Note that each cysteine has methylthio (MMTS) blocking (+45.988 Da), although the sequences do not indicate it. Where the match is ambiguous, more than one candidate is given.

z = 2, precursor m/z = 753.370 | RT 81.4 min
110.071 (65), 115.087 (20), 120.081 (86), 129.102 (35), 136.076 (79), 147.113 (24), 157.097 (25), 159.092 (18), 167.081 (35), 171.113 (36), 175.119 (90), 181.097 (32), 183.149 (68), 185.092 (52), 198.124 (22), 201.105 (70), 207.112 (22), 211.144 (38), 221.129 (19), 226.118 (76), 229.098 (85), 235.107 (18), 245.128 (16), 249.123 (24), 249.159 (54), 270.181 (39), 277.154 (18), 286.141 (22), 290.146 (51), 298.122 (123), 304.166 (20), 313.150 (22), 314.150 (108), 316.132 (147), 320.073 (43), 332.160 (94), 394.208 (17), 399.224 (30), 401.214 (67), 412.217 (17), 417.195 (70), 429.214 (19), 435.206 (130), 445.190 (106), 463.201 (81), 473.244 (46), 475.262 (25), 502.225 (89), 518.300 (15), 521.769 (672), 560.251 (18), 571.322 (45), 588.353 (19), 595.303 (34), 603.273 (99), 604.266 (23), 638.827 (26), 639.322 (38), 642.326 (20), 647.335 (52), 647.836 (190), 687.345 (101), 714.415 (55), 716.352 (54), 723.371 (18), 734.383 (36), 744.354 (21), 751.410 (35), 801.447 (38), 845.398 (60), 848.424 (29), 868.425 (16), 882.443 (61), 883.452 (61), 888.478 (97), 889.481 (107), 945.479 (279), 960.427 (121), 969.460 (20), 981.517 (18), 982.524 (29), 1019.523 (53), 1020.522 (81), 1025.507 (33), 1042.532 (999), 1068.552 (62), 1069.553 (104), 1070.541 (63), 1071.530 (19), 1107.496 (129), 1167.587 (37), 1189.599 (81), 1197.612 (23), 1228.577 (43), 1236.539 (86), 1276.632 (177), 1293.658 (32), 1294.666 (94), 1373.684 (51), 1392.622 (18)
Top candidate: LGVEFDEITPDDR (good, 90%)
PTMs: none
Molecular formula: C65H100N16O25
Monoisotopic mass: 1504.7046 Da
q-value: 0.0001
Order not fixed by the main ion series: P10-D11
Matched peaks: immonium F 120.081, b2 171.113, y1 175.119, b3 270.181, y2 290.146, b4 399.224, y4 502.225, y5 603.273, y6 716.352, precursor-H2O^2 744.354, y7 845.398, y8 960.427, y9 1107.496, y10 1236.539, y12 1392.622
Likely co-fragmented peptide: MPSFPPNYGLPER/2 at m/z 752.87, with b2 229.098, b3 316.132, y3 401.214, b4 463.201, b5 560.251, y5 571.322, y6 734.383, y7 848.424, y8 945.479, y9 1042.532, y10 1189.599, y11 1276.632, y12 1373.684

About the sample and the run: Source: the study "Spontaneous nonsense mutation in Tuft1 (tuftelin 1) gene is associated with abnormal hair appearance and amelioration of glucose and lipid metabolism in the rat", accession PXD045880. The sample was taken from Rattus norvegicus. Protein digestion was performed with trypsin. Spectra from Orbitrap Exploris 480, fragmentation method HCD.